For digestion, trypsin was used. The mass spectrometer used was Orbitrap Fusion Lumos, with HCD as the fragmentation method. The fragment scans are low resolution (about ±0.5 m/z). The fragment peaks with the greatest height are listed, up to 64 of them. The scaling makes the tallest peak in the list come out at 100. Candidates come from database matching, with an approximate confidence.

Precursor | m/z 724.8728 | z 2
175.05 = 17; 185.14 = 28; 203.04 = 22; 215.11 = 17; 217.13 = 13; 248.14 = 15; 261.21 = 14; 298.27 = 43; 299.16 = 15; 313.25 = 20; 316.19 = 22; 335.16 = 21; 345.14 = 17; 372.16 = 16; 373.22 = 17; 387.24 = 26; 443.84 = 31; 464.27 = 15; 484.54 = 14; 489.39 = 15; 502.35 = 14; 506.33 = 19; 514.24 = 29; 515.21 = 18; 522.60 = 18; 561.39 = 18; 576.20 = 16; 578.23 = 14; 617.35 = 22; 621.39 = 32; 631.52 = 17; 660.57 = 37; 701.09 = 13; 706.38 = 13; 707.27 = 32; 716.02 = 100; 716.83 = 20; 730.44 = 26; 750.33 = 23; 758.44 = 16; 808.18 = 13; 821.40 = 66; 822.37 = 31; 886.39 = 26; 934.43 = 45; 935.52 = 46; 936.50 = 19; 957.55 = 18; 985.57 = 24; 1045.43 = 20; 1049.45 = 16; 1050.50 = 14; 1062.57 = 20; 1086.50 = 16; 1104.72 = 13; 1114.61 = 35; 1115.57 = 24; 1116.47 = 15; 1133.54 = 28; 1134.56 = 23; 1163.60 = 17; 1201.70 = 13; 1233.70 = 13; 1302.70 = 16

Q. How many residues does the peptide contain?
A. It has 12 residues.

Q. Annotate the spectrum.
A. 716.02 (p-H2O^2) | 821.40 (y7-NH3) | 935.52 (y8) | 660.57 (y11^2) | 1114.61 (b9) | 443.84 (b7^2) | 822.37 (y7-NH3 M+1) | 514.24 (b4) | 730.44 (a6) | 886.39 (b7) | 985.57 (b8) | 1115.57 (b9 M+1) | 335.16 (y3) | 936.50 (y8 M+1) | 957.55 (a8) | 215.11 (a2) | 758.44 (b6) | 1302.70 (b11 or y11-NH3) | 464.27 (y4) | 248.14 (y2) | 1050.50 (y9) | 1201.70 (b10)

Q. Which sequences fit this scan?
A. EIRDPFQVESTK 99%

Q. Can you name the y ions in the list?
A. y2, y3, y4, y8, y9 and y11.

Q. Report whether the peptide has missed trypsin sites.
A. Total missed: 1 (after R3).

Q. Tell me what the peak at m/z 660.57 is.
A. The ion y11^2 gives the peak at m/z 660.57; it corresponds to the last 11 residues (IRDPFQVESTK), charge 2+.

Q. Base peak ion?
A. Identity of m/z 716.02: p-H2O^2 - the whole peptide after loss of water.